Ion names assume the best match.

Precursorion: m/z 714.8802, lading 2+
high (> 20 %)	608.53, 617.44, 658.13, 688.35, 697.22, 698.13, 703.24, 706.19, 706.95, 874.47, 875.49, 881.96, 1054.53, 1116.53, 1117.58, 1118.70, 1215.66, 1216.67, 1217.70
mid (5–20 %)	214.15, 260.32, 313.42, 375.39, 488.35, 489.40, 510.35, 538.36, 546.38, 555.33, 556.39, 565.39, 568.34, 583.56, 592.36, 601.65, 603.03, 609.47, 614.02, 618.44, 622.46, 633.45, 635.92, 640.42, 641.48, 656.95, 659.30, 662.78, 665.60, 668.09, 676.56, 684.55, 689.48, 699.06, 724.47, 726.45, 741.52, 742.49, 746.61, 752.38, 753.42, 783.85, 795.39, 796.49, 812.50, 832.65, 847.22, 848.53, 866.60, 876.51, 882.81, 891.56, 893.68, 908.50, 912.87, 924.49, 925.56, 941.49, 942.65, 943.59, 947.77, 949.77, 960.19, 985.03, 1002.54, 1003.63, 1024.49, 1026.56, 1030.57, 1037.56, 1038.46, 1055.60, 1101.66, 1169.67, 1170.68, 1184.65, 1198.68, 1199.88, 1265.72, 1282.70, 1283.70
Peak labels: y2 260.32, y3 375.39, y4 488.35, y5 617.44, y6 688.35, y7 874.47, y8 1002.54, y9 1116.53, y10 1215.66, y10 2+ 608.53, y11 2+ 658.13, b2 214.15, b5 555.33, b6 741.52, b7 812.50, b8 941.49, b9 1054.53, b10 1169.67, b11 1282.70, y10-NH3 1198.68, b5-NH3 538.36, b6-NH3 724.47, b7-NH3 795.39, b8-NH3 924.49, b9-NH3 1037.56, b11-NH3 1265.72, a9 1026.56, precursor-H2O 2+ 706.19, y4 13C 489.40, b5 13C 556.39, y5 13C 618.44, y6 13C 689.48, y7 13C 875.49, b8 13C 942.65, y8 13C 1003.63, b9-NH3 13C 1038.46, b9 13C 1055.60, y9 13C 1117.58, b10 13C 1170.68, y10 13C 1216.67, b11 13C 1283.70
Assignment: NVVNQWAELDIK - 0.99
Calculated monoisotopic mass: 1427.7409 Da
Intensity explained: 60%
Precursor neutral mass: 1427.746 Da
Stretches of unproven order: none

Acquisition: Species in the dataset: Bathymodiolus thermophilus and Bathymodiolus azoricus. The protease here was trypsin. Expect fragment mass errors of up to 0.5 m/z.